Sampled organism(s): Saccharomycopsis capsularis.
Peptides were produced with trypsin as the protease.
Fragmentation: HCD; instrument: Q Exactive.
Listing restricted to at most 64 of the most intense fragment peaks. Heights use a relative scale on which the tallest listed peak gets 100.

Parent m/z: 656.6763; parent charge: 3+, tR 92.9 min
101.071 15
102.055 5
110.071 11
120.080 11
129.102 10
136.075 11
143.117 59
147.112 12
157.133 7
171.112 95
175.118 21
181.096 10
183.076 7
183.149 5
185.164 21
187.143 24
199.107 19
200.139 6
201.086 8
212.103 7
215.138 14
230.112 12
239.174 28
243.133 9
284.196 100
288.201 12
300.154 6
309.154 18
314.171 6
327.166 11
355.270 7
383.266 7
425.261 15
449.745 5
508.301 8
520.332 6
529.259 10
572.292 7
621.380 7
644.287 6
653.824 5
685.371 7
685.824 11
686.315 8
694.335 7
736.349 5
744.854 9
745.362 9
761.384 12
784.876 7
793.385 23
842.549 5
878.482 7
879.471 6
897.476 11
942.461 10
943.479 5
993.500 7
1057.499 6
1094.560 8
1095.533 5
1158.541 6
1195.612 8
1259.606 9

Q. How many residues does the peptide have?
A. It has 17 residues.

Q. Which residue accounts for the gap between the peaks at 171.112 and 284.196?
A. The match is leucine or isoleucine (L/I): gap 113.084, residue mass 113.084.

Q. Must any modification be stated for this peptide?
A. Yes. Modification(s): oxidation on M14.

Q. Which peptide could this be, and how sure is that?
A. GLLVPTQTTDQELM[+15.9949]HIR - 99%

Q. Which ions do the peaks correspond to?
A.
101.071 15 imm. Q
102.055 5 imm. E
110.071 11 imm. H
120.080 11 unassigned
129.102 10 unassigned
136.075 11 unassigned
143.117 59 a(2)
147.112 12 unassigned
157.133 7 unassigned
171.112 95 b(2)
175.118 21 y(1)
181.096 10 internal PT-H2O
183.076 7 unassigned
183.149 5 unassigned
185.164 21 unassigned
187.143 24 unassigned
199.107 19 internal PT
200.139 6 unassigned
201.086 8 unassigned
212.103 7 internal TQ-H2O
215.138 14 internal EL-CO
230.112 12 internal TQ
239.174 28 unassigned
243.133 9 internal EL
284.196 100 b(3)
288.201 12 y(2)
300.154 6 unassigned
309.154 18 internal PTQ-H2O
314.171 6 unassigned
327.166 11 internal PTQ
355.270 7 a(4)
383.266 7 b(4)
425.261 15 y(3)
449.745 5 unassigned
508.301 8 unassigned
520.332 6 unassigned
529.259 10 y(8)++
572.292 7 y(4)
621.380 7 y(5)-CH4SO
644.287 6 internal PTQTTD
653.824 5 unassigned
685.371 7 y(5)
685.824 11 y(11)-NH3++
686.315 8 unassigned
694.335 7 y(11)++
736.349 5 y(12)-NH3++
744.854 9 y(12)++
745.362 9 y(12)++ isotope
761.384 12 y(13)-CH4SO++
784.876 7 y(13)-NH3++
793.385 23 y(13)++
842.549 5 unassigned
878.482 7 y(7)-CH4SO
879.471 6 unassigned
897.476 11 b(16)++
942.461 10 unassigned
943.479 5 unassigned
993.500 7 unassigned
1057.499 6 y(8)
1094.560 8 y(9)-CH4SO
1095.533 5 unassigned
1158.541 6 y(9)
1195.612 8 unassigned
1259.606 9 y(10)

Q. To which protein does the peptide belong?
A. Eukaryotic translation initiation factor 6 (TIF6, A0AAV5QX28, Saccharomycopsis crataegensis), residues 69 to 85.